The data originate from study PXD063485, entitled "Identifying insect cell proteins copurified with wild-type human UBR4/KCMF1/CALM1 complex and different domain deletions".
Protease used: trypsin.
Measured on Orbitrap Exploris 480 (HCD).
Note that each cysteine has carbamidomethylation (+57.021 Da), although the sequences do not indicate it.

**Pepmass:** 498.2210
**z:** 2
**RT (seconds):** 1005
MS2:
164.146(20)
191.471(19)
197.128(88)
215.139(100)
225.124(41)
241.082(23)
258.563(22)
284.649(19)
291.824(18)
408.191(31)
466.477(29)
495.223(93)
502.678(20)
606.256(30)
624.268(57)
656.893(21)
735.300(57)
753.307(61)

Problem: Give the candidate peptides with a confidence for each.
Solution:
1) ELEESCTK (high, 99%)

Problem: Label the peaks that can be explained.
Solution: 215.139 (a2) | 225.124 (b2-H2O) | 408.191 (y3) | 495.223 (y4) | 606.256 (y5-H2O) | 624.268 (y5) | 735.300 (y6-H2O) | 753.307 (y6)